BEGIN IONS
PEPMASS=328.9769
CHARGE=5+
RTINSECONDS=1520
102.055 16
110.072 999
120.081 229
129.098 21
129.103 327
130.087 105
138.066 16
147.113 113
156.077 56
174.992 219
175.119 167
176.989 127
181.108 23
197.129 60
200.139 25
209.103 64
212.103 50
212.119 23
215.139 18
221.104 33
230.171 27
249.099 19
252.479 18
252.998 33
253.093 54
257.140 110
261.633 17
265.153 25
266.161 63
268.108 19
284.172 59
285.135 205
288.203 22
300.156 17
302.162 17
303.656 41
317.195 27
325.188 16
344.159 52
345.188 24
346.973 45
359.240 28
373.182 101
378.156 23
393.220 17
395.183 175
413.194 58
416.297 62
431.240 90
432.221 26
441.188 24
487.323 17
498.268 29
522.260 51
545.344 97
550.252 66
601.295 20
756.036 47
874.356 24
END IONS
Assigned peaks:
m/z 147.113: y1
m/z 284.172: y2
m/z 431.240: y3
m/z 252.479: y6^3+
m/z 285.135: b2
m/z 413.194: b3
m/z 550.252: b4
m/z 344.159: b5^2+
m/z 129.103: y1-H2O
m/z 130.087: y1-NH3
m/z 266.161: y2-H2O
m/z 395.183: b3-H2O
m/z 257.140: a2
m/z 522.260: a4
m/z 181.108: internal-HA-CO
m/z 200.139: internal-AK
m/z 209.103: internal-HA
m/z 212.103: internal-PN
m/z 325.188: internal-PNI
m/z 110.072: H immonium
m/z 120.081: F immonium
Best candidate: HFQHHAKPNIFHK
Estimated confidence: 0.99
Mods: none | Monoisotopic mass: 1639.8484 Da | Precursor mass error: -0.2 ppm | Share of listed intensity explained: 64% | Bonds covered: 8 of 12 | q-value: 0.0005 | Residues whose order the peaks leave open: H1-F2, A6-K7, P8-I10

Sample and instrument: Experimental condition: material: SDS-PAGE gel band of immunoprecipitate; treatment: immunoprecipitation with monoclonal antibody; extract: antibody pull-down, in-gel digest. Digested with trypsin. Peptides were fragmented with HCD.